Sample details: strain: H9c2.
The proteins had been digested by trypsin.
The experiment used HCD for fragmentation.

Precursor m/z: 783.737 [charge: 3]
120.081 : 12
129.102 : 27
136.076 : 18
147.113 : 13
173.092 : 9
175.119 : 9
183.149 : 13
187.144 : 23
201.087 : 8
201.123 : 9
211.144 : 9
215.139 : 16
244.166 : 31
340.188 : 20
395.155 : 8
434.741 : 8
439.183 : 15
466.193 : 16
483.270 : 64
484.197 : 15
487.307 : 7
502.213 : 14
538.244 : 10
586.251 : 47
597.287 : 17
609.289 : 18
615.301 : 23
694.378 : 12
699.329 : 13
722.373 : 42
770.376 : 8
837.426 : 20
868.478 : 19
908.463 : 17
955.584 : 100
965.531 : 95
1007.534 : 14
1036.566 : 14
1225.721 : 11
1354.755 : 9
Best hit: EAETALPIEMDLAPPEDVALPK (highly likely)
Molecular formula: C104H169N23O36S; Calculated monoisotopic mass: 2348.1821 Da; Explained intensity: 52%; Cleavages seen: 8 of 21; Precursor neutral mass: 2348.189 Da
Fragment ions:
y1-H2O: 129.10
y1: 147.11
a2: 173.09
b2: 201.09
y2: 244.17
internal-PIE: 340.19
y8++: 434.74
internal-PPED: 439.18
y9++: 483.27
b5: 502.21
internal-PIEMD: 586.25
b6-H2O: 597.29
internal-PPEDVA: 609.29
b6: 615.30
y8: 868.48
y9: 965.53
y10: 1036.57